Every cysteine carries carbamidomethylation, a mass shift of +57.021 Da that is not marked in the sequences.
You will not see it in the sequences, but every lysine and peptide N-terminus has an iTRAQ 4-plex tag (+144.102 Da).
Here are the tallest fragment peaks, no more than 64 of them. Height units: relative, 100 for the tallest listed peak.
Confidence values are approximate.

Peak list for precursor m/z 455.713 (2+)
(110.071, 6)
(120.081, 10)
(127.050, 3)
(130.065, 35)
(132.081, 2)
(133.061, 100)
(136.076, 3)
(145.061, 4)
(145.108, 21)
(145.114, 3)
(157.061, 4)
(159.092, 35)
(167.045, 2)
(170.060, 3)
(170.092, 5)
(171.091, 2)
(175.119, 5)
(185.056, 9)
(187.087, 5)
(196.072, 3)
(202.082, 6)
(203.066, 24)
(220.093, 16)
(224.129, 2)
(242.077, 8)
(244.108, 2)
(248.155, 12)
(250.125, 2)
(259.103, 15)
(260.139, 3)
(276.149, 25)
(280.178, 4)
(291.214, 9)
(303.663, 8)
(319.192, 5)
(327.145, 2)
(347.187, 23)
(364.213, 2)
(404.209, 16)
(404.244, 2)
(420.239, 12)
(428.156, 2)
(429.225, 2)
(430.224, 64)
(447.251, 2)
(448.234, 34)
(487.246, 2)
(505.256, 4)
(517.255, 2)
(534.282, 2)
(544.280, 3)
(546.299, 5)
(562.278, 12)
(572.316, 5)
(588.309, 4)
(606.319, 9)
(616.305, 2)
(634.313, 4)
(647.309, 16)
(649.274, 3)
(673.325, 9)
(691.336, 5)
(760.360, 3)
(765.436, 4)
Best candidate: MATWGSN - very high
Modified residues: only the fixed ones
Chemical formula: C36[13C]3H59N10[15N]O12S
Explained intensity: 66%
Protein match: Glutathione S-transferase Mu 7 (Gstm7, Q80W21)
Protein positions: 212-218
Organism: Mus musculus
Fragment annotation:
127.050 int(GS-H2O)
133.061 y1+
145.061 int(GS)
145.108 cleaved tag
159.092 imm(W)
202.082 y2-H2O+
203.066 y2-NH3+
220.093 y2+
244.108 int(WG)
248.155 a1+
259.103 y3-H2O+
276.149 b1+
319.192 a2+
347.187 b2+
420.239 a3+
430.224 b3-H2O+
448.234 b3+
606.319 a4+
616.305 b4-H2O+
634.313 b4+
673.325 b5-H2O+
691.336 b5+
760.360 b6-H2O+

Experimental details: Organism of origin: Mus musculus. Experimental condition: material: sperm; itraq mix: Cmtm4 knockout and wild type. Proteins were cut into peptides with trypsin. The spectra were recorded on Q Exactive.